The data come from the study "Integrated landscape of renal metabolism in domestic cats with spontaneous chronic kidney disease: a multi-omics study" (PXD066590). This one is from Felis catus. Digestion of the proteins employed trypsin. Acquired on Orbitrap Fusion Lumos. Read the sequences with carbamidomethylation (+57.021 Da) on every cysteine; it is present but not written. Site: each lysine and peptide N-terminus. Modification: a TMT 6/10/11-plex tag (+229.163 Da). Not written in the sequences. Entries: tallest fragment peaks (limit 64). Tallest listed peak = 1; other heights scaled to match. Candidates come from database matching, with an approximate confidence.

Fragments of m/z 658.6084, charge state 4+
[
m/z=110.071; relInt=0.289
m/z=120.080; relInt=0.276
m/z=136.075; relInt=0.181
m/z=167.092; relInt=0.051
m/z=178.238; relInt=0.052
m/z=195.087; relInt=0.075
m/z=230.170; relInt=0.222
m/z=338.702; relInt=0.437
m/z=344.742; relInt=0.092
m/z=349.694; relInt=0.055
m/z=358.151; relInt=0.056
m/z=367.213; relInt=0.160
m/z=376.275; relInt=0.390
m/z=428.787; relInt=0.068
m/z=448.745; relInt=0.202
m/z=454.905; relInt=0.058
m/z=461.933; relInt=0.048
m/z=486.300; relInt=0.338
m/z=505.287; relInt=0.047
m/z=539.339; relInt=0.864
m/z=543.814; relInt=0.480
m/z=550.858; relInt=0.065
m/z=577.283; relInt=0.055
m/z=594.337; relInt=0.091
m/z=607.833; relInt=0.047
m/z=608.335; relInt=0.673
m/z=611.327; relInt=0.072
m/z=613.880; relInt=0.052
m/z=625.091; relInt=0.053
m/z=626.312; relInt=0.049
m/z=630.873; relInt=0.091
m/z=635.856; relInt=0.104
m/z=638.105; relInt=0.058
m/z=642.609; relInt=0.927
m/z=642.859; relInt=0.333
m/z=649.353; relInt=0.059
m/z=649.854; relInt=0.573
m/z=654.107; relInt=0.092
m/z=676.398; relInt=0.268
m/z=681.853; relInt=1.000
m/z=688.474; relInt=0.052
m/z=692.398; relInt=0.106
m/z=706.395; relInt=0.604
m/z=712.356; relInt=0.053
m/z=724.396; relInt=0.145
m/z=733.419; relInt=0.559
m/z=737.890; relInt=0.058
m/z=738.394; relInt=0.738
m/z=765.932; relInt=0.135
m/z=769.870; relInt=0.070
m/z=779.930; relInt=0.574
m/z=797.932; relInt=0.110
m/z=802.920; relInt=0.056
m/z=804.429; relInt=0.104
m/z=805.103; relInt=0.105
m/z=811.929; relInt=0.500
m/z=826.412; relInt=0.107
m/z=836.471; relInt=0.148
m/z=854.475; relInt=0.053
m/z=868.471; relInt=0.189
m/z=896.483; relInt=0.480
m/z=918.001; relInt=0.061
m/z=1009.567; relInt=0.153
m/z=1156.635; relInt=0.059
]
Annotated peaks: y_1 376.275 | y_2 539.339 | y_3 676.398 | y_3 2+ 338.702 | y_4 733.419 | y_4 2+ 367.213 | y_5 896.483 | y_5 2+ 448.745 | y_6 1009.567 | y_6 2+ 505.287 | y_7 1156.635 | b_2 688.474 | b_2 2+ 344.742 | b_4 2+ 428.787 | b_5 2+ 486.300 | b_6 2+ 543.814 | b_7 2+ 608.335 | b_8 2+ 681.853 | b_9 2+ 738.394 | b_10 2+ 811.929 | b_11 2+ 868.471 | b_10-H2O 2+ 802.920 | p-CH4SO 4+ 642.609 | p-H2O 4+ 654.107 | internal-GH-CO 167.092 | internal-GH 195.087 | internal-YGH 358.151 | immonium H 110.071 | immonium F 120.080 | immonium Y 136.075 | intact tag 230.170 | p-CH4SO 4+ isotope 642.859
Peptide call: TKPADDEM(ox)LFIYGHYK
Certainty: almost certain
Modifications: oxidation on M8 | Formula: C113[13C]12H190N23[15N]3O33S | Error: +0.8 ppm | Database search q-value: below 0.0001 | Taxon: Felis catus | Measured neutral mass: 2630.404 Da | Residues the ladder does not order: T1-K2, P3-A4